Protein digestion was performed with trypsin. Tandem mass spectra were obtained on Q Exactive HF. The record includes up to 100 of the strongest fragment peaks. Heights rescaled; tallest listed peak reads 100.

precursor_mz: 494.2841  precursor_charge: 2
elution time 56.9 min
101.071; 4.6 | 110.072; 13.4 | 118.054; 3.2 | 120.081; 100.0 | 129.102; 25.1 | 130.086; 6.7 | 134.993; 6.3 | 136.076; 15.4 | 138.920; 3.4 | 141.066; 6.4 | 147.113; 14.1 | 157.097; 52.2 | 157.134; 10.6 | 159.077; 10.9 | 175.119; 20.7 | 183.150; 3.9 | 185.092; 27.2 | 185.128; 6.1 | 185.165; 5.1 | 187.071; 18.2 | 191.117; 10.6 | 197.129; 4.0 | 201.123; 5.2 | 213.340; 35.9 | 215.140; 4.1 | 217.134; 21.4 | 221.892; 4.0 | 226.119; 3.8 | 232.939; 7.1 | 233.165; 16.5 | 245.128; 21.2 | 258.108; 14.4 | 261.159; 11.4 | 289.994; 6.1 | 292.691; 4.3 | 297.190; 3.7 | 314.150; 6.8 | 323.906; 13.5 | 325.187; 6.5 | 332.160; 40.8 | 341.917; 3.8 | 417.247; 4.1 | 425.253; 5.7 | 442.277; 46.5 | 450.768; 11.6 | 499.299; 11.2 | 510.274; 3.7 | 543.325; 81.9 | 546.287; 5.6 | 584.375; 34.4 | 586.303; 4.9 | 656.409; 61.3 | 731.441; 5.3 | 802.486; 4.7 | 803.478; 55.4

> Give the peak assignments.
- 175.119: y(1) +R
- 442.277: y(4) +PIG
- 543.325: y(5) +T
- 656.409: y(6) +I
- 803.478: y(7) +F
- 450.768: y(8)++ +P
- 185.092: b(2) +SP
- 332.160: b(3) +F
- 546.287: b(5) +IT
- 425.253: y(4)-NH3
- 314.150: b(3)-H2O
- 157.097: a(2)
- 197.129: int(IT-H2O)
- 215.140: int(IT)
- 217.134: int(PF-CO)
- 233.165: int(FI-CO)
- 245.128: int(PF)
- 261.159: int(FI)
- 120.081: imm F

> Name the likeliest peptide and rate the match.
SPFITPIGR
Confidence: 99%
Another precursor seems to contribute: ADAFPQVLK, 2+, precursor 494.78. Ions: y(1) 147.113, b(2) 187.071, b(3) 258.108, y(5) 584.375, y(6) 731.441, y(7) 802.486